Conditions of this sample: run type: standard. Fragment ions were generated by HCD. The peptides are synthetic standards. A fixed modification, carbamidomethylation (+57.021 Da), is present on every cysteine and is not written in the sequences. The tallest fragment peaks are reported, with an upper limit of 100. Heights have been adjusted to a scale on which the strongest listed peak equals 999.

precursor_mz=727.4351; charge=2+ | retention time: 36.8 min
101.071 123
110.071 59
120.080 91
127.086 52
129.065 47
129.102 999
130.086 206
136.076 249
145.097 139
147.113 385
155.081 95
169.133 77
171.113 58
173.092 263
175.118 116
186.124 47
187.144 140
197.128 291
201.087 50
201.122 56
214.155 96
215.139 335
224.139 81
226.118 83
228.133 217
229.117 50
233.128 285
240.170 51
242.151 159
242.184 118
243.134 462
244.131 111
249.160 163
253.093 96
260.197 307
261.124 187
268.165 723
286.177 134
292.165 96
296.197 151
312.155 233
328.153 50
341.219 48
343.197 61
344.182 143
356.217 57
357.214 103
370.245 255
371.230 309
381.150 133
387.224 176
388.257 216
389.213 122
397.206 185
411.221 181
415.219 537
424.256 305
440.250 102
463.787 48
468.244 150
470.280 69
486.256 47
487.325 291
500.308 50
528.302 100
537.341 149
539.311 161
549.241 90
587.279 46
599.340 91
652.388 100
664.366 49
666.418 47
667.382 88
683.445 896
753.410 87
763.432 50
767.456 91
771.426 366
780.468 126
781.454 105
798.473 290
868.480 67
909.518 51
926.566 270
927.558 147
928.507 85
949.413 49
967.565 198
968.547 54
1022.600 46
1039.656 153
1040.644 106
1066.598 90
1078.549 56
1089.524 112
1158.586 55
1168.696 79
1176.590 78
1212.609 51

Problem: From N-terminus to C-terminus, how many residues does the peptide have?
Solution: Number of residues: 13.

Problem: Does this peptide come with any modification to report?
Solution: Modifications to report: none.

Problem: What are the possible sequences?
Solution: ATLEIKDPVVQIK (confident, 99%)

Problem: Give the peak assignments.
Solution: 129.102 y1-H2O | 683.445 y6 | 268.165 b3-H2O | 415.219 b4 | 243.134 int LE | 147.113 y1 | 771.426 b7 | 215.139 int TL | 371.230 y3-NH3 | 260.197 y2 | 424.256 int PVVQ | 487.325 y4 | 197.128 int PV | 798.473 y7 | 926.566 y8 | 173.092 b2 | 370.245 y3-H2O | 312.155 int DPV | 228.133 int VQ | 388.257 y3 | 130.086 y1-NH3 | 397.206 b4-H2O | 411.221 int DPVV | 387.224 a4 | 242.151 int QI | 1039.656 y9 | 296.197 int PVV | 537.341 int PVVQI | 344.182 int TLE | 187.144 int TL-CO | 145.097 a2 | 286.177 b3 | 780.468 y7-H2O | 101.071 Q immonium | 244.131 int KD | 781.454 y7-NH3 | 357.214 int IKD | 440.250 int KDPV | 528.302 b5 | 214.155 int QI-CO | 155.081 b2-H2O | 753.410 b7-H2O | 1168.696 y10 | 169.133 int PV-CO | 868.480 b8 | 356.217 int LEI | 500.308 a5 | 341.219 int VQI | 463.787 y8 2+ | 666.418 y6-NH3 | 486.256 int EIKD

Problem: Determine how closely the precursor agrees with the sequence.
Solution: The calculated value is m/z 727.4349, and the resulting error is +0.3 ppm.

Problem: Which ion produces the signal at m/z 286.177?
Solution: m/z 286.177 = b3; the first 3 residues (ATL), charge 1+.